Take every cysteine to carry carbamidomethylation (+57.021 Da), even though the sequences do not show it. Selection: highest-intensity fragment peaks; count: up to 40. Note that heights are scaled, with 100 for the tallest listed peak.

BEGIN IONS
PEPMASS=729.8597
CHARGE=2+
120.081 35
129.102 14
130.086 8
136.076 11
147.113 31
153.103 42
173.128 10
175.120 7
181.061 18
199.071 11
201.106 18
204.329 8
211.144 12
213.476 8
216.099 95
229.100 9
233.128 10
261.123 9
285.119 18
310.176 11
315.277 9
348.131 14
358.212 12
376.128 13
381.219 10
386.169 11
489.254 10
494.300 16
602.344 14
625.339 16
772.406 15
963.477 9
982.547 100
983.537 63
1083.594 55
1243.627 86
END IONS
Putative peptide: SQCTPLFMLAYK
Match confidence: secure, 99%
Lower-ranked matches: -
Monoisotopic mass: 1457.7047 Da | Mass error: +0.1 ppm | Share of listed intensity explained: 69% | Bonds covered: 9 of 11 | From protein: Probable methylthioribulose-1-phosphate dehydratase (LOC113505814, A0A7E5WUD6) | Taxon: Trichoplusia ni | Precursor neutral mass: 1457.705 Da | Order not fixed by the main ion series: S1-Q2, P5-L6
Ions assigned:
120.081 imm(F)
129.102 y1-18
130.086 y1-17
136.076 imm(Y)
147.113 y1
199.071 b2-17
211.144 int. PL
216.099 b2
310.176 y2
348.131 a3
358.212 int. PLF
376.128 b3
381.219 y3
489.254 int. PLFM
494.300 y4
625.339 y5
772.406 y6
982.547 y8
1083.594 y9
1243.627 y10

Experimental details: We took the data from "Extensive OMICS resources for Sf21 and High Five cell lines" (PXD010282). Species in the dataset: Spodoptera frugiperda and Trichoplusia ni. Recorded for this sample: strain: High Five; material: cells; extract: tryptic peptides, high pH reversed-phase prefractionated; method: MaxQuant Andromeda peak list, HCD FTMS. Protease: trypsin. These are deconvoluted peaks, so an ion of higher charge, the precursor included, can appear at its 1+ m/z.